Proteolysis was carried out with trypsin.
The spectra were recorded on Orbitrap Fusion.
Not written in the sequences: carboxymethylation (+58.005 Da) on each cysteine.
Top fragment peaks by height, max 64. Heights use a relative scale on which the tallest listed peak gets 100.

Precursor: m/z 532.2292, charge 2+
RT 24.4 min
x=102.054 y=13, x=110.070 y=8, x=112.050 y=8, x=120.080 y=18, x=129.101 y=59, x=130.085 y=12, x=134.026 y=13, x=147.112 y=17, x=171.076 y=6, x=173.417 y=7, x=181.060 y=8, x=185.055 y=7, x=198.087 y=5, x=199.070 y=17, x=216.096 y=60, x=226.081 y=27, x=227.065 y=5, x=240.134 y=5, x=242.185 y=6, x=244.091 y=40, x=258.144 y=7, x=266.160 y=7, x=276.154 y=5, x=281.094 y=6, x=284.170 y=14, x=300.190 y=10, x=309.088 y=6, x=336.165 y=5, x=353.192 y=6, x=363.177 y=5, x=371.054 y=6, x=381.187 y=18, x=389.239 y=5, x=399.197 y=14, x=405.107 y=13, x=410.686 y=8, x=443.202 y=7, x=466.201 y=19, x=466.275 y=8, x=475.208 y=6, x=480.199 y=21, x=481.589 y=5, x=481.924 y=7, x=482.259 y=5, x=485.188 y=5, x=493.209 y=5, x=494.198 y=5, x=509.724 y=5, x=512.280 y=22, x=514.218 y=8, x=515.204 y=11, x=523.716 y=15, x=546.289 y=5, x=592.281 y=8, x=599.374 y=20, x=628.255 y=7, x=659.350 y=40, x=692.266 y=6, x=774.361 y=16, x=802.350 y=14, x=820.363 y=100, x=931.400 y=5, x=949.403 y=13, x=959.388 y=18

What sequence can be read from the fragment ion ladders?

With a charge of 2+, the precursor at m/z 532.2292 amounts to 1062.444 Da as a neutral molecule.

y fragments, read from the C-terminus, starting with one water and one proton (19.018):
y1 147.112: +128.094 = K
y2 284.170: +137.058 = H
y3 399.197: +115.027 = maybe D
y4 512.280: +113.083 = L/I
y5 659.350: +147.070 = F
y6 820.363: +161.013 = C(+58.01)
y7 949.403: +129.040 = E
MH+ - last y ion: 114.05 = N

Reading from the N-terminal end, the b series starts at a proton (1.007):
b2 244.091: +243.084 = a gap that fits D + Q, or E + N, or G + W (order open)
b3 405.107: +161.016 = C(+58.01)

From these steps alone: NECFL{115.027}HK. L is written for L/I.

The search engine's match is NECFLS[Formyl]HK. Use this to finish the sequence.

S[Formyl] accounts for the 115.027 gap (calc. 115.027).
Calculated mass 1062.444 Da; observed 1062.444 Da.

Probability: 90%
Fragment annotation: y6 at 820.363; a2 at 216.096; y1-H2O at 129.101; b2 at 244.091; y5 at 659.350; b2-H2O at 226.081; y4 at 512.280; y7-H2O++ at 466.201; y3-H2O at 381.187; immonium F at 120.080; y1 at 147.112; p-NH3++ at 523.716; y3 at 399.197; y2 at 284.170; y6-H2O at 802.350; immonium E at 102.054; y7 at 949.403; b3 at 405.107; y1-NH3 at 130.085; y6++ at 410.686; immonium H at 110.070; y2-H2O at 266.160; CF-CO internal at 281.094; y7++ at 475.208; CF internal at 309.088; b2-NH3 at 227.065; y7-H2O at 931.400